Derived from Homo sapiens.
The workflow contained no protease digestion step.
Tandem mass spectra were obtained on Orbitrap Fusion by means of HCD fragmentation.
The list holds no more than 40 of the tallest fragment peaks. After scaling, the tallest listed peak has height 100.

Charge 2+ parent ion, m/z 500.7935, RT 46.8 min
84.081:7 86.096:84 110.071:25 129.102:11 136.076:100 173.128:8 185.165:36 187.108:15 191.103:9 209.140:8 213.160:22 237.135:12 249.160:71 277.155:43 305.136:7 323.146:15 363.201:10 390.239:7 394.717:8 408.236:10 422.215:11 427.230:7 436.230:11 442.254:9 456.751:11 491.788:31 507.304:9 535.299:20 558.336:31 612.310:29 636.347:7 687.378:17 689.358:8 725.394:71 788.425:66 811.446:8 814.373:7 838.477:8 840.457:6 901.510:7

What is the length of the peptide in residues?
9 residues.

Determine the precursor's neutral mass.
999.572 Da. Working: subtract the proton mass 1.00728 from the m/z, then multiply by 2.

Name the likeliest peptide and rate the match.
VLTEGLNRV, probability 99%

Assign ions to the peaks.
558.336 y5; 687.378 y6; 788.425 y7; 394.717 y7^2; 901.510 y8; 213.160 b2; 442.254 b8^2; 185.165 a2; 491.788 prec-18^2; 86.096 L/I immonium
Likely co-fragmented peptide: YLIGQHVTA, charge 2, m/z 501.27; its peaks: 191.103 y2; 277.155 b2; 390.239 b3; 427.230 y4; 612.310 y6; 725.394 y7; 811.446 b7; 838.477 y8